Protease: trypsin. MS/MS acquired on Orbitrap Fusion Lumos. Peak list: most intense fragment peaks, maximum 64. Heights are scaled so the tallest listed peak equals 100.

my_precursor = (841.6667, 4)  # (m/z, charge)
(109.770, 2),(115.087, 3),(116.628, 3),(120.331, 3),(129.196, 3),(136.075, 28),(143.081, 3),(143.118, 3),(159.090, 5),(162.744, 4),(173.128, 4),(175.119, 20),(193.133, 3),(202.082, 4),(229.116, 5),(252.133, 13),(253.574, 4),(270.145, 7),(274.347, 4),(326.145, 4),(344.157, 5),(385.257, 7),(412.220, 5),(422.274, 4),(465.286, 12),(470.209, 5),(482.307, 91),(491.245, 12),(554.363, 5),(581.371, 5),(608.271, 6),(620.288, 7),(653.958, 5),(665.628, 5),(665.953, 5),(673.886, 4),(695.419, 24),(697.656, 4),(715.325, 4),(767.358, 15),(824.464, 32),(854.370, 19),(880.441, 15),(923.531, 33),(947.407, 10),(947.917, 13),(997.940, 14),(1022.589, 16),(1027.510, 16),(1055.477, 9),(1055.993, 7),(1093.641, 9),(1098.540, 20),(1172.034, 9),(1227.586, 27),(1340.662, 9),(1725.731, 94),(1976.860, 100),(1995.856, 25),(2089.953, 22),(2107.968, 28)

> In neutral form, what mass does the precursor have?
Neutral mass: 3362.638 Da; formula: (m/z − 1.00728) × 4.

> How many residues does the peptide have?
Residue count: 30.

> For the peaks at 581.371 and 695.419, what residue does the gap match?
Observed difference: 114.048. Matching residue: asparagine (N). Residue mass: 114.043.

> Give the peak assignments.
175.119 y1 +R | 385.257 y3 +PL | 193.133 y3^2+ | 482.307 y4 +P | 581.371 y5 +V | 695.419 y6 +N | 824.464 y7 +E | 923.531 y8 +V | 1022.589 y9 +V | 1093.641 y10 +A | 854.370 b7 | 1725.731 b15 | 608.271 b16^3+ +P | 947.407 b17^2+ +A | 997.940 b18^2+ +T | 665.628 b18^3+ | 2107.968 b19 +L | 465.286 y4-NH3 | 1976.860 b18-H2O | 2089.953 b19-H2O | 229.116 int(LD) | 252.133 int(PAT-H2O) | 270.145 int(PAT) | 136.075 imm Y | 159.090 imm W

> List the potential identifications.
WEDSAHKPQSLDTDDPATLYAVVENVPPLR 99%

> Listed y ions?
y1, y3, y4, y5, y6, y7, y8, y9 and y10.